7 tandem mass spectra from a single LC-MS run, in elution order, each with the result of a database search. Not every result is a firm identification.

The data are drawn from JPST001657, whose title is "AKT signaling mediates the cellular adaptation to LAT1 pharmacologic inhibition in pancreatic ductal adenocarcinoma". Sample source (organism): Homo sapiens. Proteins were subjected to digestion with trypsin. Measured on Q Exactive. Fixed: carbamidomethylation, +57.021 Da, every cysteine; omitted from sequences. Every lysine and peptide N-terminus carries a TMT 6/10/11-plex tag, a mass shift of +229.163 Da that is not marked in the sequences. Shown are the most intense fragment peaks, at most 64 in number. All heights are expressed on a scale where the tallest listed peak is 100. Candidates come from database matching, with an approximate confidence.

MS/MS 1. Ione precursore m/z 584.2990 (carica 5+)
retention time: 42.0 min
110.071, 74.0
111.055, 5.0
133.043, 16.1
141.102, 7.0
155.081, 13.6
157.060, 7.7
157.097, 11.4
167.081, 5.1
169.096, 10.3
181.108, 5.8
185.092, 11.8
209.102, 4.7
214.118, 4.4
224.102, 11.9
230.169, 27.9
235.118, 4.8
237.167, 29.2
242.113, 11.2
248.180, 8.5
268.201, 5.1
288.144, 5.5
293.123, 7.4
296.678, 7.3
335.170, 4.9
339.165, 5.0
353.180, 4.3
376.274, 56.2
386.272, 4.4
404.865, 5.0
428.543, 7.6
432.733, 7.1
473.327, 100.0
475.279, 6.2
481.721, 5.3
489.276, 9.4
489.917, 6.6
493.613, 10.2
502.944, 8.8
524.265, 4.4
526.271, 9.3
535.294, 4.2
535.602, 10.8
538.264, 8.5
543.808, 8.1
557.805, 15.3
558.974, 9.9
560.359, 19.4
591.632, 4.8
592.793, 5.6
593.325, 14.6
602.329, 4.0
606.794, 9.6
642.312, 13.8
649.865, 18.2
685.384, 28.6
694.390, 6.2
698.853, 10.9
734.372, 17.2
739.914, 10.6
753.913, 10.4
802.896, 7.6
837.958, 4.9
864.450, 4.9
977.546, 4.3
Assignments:
473.327 → y2
110.071 → H immonium
376.274 → y1
237.167 → y2(2+)
685.384 → b11-H3PO4(2+)
230.169 → whole tag
560.359 → y3
649.865 → b10-H3PO4(2+)
734.372 → b11(2+)
133.043 → C(cam) immonium
557.805 → b8-H3PO4(2+)
593.325 → b9-H3PO4(2+)
642.312 → b9(2+)
155.081 → int(PG)
224.102 → int(SPG-H2O)
185.092 → int(PS)
157.097 → int(PS-CO)
242.113 → int(SPG)
698.853 → b10(2+)
535.602 → b12(3+)
753.913 → b12-H3PO4(2+)
169.096 → int(PA)
606.794 → b8(2+)
489.276 → b7-H3PO4(2+)
538.264 → b7(2+)
802.896 → b12(2+)
428.543 → b9(3+)
296.678 → b3-H3PO4(2+)
141.102 → int(PA-CO)
489.917 → b11(3+)
181.108 → int(HA-CO)
481.721 → b6(2+)
167.081 → int(PS-H2O)
339.165 → int(PSPG)
404.865 → b8(3+)
837.958 → b14-H3PO4(2+)
235.118 → int(HP)
591.632 → b14(3+)
209.102 → int(HA)
386.272 → b1
977.546 → b7-H3PO4
353.180 → int(PAPS)
Proposed sequence: RHS[+79.9663]ASNLHALAHPAPSPGSCSPK, probability 0.90; alternatively RHSAS[+79.9663]NLHALAHPAPSPGSCSPK, probability 0.10
These differ only in where the modification sits.
Organism: Homo sapiens
Stretches of unproven order: H2-N6, P13-A14, P15-C20

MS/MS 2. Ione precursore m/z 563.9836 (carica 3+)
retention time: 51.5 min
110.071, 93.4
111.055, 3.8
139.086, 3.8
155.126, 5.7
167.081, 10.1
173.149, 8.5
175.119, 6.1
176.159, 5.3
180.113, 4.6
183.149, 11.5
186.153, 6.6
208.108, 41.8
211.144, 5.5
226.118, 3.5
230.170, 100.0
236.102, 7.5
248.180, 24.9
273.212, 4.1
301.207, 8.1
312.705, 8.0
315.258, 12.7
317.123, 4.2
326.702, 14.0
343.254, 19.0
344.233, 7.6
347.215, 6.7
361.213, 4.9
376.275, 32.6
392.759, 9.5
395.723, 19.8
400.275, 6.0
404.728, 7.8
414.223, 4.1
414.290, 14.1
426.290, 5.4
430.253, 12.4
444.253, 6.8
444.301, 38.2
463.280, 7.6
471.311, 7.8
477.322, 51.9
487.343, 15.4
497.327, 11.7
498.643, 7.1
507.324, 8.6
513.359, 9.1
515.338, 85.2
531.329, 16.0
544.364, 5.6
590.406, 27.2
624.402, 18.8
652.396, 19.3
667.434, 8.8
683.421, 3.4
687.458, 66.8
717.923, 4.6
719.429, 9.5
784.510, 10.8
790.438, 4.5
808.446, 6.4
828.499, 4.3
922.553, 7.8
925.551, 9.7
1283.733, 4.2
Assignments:
230.170 → whole tag
110.071 → H immonium
515.338 → b3
687.458 → y4
477.322 → y2
444.301 → b2
376.275 → y1
590.406 → y3
652.396 → b4
343.254 → b1
624.402 → a4
487.343 → a3
326.702 → b4(2+)
315.258 → a1
497.327 → b3-H2O
183.149 → int(PL-CO)
784.510 → y5
392.759 → y5(2+)
404.728 → b6-H3PO4(2+)
344.233 → y4(2+)
808.446 → b6-H3PO4
211.144 → int(PL)
426.290 → b2-H2O
361.213 → b5-H3PO4(2+)
Proposed sequence: ITAHS[+79.9663]SPPLTK, probability 0.80; alternatively ITAHSS[+79.9663]PPLTK, probability 0.15
These differ only in where the modification sits.
Organism: Homo sapiens

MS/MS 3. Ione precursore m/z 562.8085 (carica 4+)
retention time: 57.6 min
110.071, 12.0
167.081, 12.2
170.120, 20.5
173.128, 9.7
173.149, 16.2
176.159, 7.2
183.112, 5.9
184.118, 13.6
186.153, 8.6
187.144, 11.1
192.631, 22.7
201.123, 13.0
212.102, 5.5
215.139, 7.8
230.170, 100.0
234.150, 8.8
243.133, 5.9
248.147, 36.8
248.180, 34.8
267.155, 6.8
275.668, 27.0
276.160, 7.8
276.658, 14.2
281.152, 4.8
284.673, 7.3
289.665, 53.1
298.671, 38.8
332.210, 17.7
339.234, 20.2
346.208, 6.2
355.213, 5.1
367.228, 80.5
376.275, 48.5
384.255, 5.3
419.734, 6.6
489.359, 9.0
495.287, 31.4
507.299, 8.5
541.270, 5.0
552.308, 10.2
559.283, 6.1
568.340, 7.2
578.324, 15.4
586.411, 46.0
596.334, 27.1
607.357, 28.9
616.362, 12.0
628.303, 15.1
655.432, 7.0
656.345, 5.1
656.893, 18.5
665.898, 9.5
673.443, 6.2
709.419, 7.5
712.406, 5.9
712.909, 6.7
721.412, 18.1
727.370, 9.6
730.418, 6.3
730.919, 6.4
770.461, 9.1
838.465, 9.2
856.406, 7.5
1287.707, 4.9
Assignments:
230.170 → whole tag
367.228 → b1
289.665 → b3-H2O(2+)
376.275 → y1
586.411 → y3
298.671 → b3(2+)
248.147 → b2(2+)
495.287 → b2
607.357 → y9-H3PO4(2+)
596.334 → b3
339.234 → a1
656.893 → y10-H3PO4(2+)
721.412 → y11-H3PO4(2+)
578.324 → b3-H2O
184.118 → b1(2+)
201.123 → int(SL)
110.071 → H immonium
187.144 → int(TL-CO)
173.128 → int(SL-CO)
838.465 → b5
770.461 → y5-H3PO4
489.359 → y2
507.299 → y7-H3PO4(2+)
215.139 → int(TL)
709.419 → b4
568.340 → a3
655.432 → y4-H3PO4
419.734 → b5(2+)
346.208 → b4-H2O(2+)
243.133 → int(LE)
183.112 → int(SL-H2O)
355.213 → b4(2+)
656.345 → y9(2+)
Proposed sequence: HQTLEVSLSRDS[+79.9663]PLK, probability 0.55; alternatively HQTLEVSLS[+79.9663]RDSPLK, probability 0.30; alternatively HQTLEVS[+79.9663]LSRDSPLK, probability 0.10
These differ only in where the modification sits.
Organism: Homo sapiens

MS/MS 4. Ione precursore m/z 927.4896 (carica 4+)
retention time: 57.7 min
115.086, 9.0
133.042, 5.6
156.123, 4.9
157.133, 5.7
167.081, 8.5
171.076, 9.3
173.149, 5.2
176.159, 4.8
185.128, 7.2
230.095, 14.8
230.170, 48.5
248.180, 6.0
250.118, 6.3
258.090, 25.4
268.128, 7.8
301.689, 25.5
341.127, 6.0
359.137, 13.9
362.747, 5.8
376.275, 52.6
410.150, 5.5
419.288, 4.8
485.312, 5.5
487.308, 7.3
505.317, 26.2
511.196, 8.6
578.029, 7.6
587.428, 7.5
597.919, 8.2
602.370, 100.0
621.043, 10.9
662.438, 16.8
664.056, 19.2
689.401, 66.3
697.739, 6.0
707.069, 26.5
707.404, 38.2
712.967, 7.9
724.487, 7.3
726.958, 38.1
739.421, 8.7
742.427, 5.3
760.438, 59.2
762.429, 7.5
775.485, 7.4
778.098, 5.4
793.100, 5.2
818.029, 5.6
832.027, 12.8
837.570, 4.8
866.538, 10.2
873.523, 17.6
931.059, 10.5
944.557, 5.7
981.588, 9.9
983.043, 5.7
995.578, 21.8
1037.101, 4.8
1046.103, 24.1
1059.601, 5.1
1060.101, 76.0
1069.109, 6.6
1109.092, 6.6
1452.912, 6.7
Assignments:
602.370 → y3
1060.101 → b12-H3PO4(2+)
689.401 → y4
760.438 → y5
376.275 → y1
230.170 → whole tag
726.958 → b6(2+)
505.317 → y2
301.689 → y3(2+)
258.090 → int(PC)
995.578 → b11-H3PO4(2+)
873.523 → y6
662.438 → b5(2+)
230.095 → int(PC-CO)
359.137 → int(PCT)
832.027 → b8(2+)
931.059 → b10-H3PO4(2+)
866.538 → b9-H3PO4(2+)
597.919 → b4(2+)
587.428 → b1
775.485 → b7(2+)
724.487 → b2
487.308 → y2-H2O
185.128 → int(AI)
1452.912 → b6
1109.092 → b12(2+)
341.127 → int(PCT-H2O)
362.747 → b2(2+)
157.133 → int(AI-CO)
944.557 → y7
133.042 → C(cam) immonium
742.427 → y5-H2O
837.570 → b3
419.288 → b3(2+)
Proposed sequence: KHIKEEPLS[+79.9663]EEEPCTSTAIASPEK, probability 0.99
Organism: Homo sapiens
Stretches of unproven order: S9-E12, P13-T17

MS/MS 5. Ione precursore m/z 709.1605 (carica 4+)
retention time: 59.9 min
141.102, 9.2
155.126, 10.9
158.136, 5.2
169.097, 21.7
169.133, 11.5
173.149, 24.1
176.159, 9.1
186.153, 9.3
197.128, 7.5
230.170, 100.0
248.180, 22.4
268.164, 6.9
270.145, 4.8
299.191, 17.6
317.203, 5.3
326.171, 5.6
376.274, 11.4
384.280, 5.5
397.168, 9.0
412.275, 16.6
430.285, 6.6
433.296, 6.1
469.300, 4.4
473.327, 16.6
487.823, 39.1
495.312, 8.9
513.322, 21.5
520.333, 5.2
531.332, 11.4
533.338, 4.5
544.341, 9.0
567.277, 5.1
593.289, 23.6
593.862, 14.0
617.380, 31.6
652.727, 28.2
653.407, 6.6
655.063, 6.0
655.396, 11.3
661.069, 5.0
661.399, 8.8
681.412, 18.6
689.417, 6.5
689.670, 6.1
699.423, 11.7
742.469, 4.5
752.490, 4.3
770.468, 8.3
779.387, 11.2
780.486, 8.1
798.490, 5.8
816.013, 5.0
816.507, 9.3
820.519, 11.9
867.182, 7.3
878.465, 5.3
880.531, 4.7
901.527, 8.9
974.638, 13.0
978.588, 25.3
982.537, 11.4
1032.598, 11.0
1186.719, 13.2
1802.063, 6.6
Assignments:
230.170 → whole tag
487.823 → y5(2+)
617.380 → y4
652.727 → y12(3+)
978.588 → y12(2+)
593.289 → b3-H2O
513.322 → b3-H3PO4
681.412 → b5-H3PO4
412.275 → b2-H3PO4
593.862 → y7(2+)
1186.719 → y7
974.638 → y5
376.274 → y1
779.387 → b5
397.168 → b1
544.341 → y9(3+)
780.486 → b6-H3PO4
268.164 → int(PAV)
433.296 → y2
326.171 → int(PVE)
878.465 → b6
520.333 → y3
816.013 → y9(2+)
270.145 → int(TPA)
880.531 → y10(2+)
Proposed sequence: S[+79.9663]LTPAVPVESKPDKPSGK, probability 0.55; alternatively SLT[+79.9663]PAVPVESKPDKPSGK, probability 0.40
These differ only in where the modification sits.
Organism: Homo sapiens

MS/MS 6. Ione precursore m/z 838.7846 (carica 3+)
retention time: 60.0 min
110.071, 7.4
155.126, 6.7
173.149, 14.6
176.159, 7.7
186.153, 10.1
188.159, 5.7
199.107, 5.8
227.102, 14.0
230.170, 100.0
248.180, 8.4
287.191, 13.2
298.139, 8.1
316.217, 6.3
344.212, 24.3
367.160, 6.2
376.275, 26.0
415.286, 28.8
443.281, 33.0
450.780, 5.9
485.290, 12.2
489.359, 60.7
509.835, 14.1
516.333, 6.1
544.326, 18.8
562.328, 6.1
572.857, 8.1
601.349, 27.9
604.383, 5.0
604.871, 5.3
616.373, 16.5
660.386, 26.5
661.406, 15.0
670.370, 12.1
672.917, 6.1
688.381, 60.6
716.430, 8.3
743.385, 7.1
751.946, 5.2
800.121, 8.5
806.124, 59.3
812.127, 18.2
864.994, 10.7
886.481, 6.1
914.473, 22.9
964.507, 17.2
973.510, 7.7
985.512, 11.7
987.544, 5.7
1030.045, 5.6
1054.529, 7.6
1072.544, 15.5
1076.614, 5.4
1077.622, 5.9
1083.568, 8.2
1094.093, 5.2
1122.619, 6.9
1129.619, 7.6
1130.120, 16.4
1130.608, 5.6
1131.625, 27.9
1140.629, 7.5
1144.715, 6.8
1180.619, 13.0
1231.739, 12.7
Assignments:
230.170 → whole tag
489.359 → y2
688.381 → b6
806.124 → precursor-H3PO4(3+)
443.281 → b3
415.286 → a3
601.349 → b5
660.386 → a6
376.275 → y1
344.212 → b2
914.473 → b8
544.326 → b4
964.507 → b17-H3PO4(2+)
616.373 → y8-H3PO4(2+)
1072.544 → b10
661.406 → y4
509.835 → y5(2+)
227.102 → int(PE)
287.191 → b1
1231.739 → y8-H3PO4
670.370 → b6-H2O
985.512 → b9
864.994 → y13-H3PO4(2+)
716.430 → y10-H3PO4(2+)
298.139 → int(PEA)
572.857 → y7-H3PO4(2+)
1054.529 → b10-H2O
743.385 → y18(3+)
1144.715 → y7-H3PO4
316.217 → a2
672.917 → y9-H3PO4(2+)
516.333 → a4
886.481 → a8
199.107 → int(PE-CO)
987.544 → y16-H3PO4(2+)
751.946 → y11-H3PO4(2+)
604.383 → y3
Proposed sequence: GGVTGSPEASISGS[+79.9663]KGDLK, probability 0.95
Organism: Homo sapiens
Stretches of unproven order: P7-E8, I11-S14

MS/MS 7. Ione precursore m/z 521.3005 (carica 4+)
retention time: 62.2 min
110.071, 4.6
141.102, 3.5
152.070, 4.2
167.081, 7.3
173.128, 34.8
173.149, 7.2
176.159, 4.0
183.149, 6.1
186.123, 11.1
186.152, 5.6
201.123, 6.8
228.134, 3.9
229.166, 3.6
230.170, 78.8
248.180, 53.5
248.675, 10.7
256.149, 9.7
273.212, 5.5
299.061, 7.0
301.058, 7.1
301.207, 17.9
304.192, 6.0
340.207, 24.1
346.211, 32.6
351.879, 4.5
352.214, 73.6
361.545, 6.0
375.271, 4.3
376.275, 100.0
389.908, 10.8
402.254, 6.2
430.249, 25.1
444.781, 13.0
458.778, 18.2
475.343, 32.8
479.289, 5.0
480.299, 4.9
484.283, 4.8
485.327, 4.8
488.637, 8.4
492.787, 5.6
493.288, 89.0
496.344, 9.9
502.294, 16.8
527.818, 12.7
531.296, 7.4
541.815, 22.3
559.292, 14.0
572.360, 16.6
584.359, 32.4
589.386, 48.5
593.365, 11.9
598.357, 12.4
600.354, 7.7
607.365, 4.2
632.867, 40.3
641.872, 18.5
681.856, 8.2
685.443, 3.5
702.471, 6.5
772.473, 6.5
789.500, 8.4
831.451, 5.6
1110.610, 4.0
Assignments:
376.275 → y1
493.288 → b5-H3PO4(2+)
230.170 → whole tag
589.386 → y3
173.128 → int(IS-CO)
475.343 → y2
430.249 → b2
541.815 → b6-H3PO4(2+)
641.872 → b8-H3PO4(2+)
458.778 → b4(2+)
301.207 → b1
572.360 → y3-NH3
559.292 → b3
598.357 → b7-H3PO4(2+)
789.500 → y5
681.856 → b8-H2O(2+)
531.296 → a3
201.123 → int(IS)
772.473 → y5-NH3
702.471 → y4
402.254 → a2
273.212 → a1
228.134 → int(IN)
685.443 → y4-NH3
Proposed sequence: AEEKS[+79.9663]PISINVK, probability 0.99
Organism: Homo sapiens
Stretches of unproven order: S5-I7